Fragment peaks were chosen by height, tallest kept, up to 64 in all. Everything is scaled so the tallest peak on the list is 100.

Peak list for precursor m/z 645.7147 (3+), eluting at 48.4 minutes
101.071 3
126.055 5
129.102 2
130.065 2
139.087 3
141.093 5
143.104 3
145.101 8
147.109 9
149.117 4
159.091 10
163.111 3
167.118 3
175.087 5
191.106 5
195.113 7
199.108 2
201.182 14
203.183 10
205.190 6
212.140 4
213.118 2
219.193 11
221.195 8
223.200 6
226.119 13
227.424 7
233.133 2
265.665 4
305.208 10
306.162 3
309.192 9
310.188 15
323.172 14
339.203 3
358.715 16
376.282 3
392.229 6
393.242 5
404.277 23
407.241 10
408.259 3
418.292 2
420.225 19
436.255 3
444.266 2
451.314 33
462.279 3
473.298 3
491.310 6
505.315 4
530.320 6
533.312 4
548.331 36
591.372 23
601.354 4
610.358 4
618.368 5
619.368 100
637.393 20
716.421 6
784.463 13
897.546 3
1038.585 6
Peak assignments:
ion	m/z
y(1) +K[+304.2054]	451.314
y(2) +W	637.393
y(3) +F	784.463
y(4) +I	897.546
y(7)²⁺ +PPQ	610.358
b(1) +[+304.2054]-V	404.277
b(2) +S	491.310
b(3) +G	548.331
b(4) +A	619.368
b(5) +P	716.421
b(8) +PPQ	1038.585
b(2)-H2O	473.298
b(3)-H2O	530.320
b(4)-H2O	601.354
a(1)	376.282
a(4)	591.372
int(PP-CO)	167.118
int(PP)	195.113
int(PQ)	226.119
int(PPQ)	323.172
int(PQI)	339.203
int(PPPQ)	420.225
int(PPQI)	436.255
immonium Q	101.071
immonium W	159.091
tag ion	305.208
Leading candidate: [+304.2054]-VSGAPPPQIFWK[+304.2054], confident, 99%
Molecular formula: C79[13C]14H143N21[15N]2O21 | Theoretical neutral mass: 1934.1239 Da | Mass error: -0.9 ppm | Matched intensity: 63% | Cleavages seen: 9 of 11 | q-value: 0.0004

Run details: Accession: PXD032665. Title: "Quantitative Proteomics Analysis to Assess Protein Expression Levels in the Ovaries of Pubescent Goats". The biological source of the sample is Capra hircus. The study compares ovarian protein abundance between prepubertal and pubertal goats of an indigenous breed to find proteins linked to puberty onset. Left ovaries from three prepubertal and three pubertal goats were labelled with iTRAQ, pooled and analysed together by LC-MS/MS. Experimental condition: strain: Anhui white goat; material: ovary; itraq mix: prepubertal and pubertal ovaries. Peptides were generated by digestion with trypsin. Spectra were acquired on Q Exactive HF.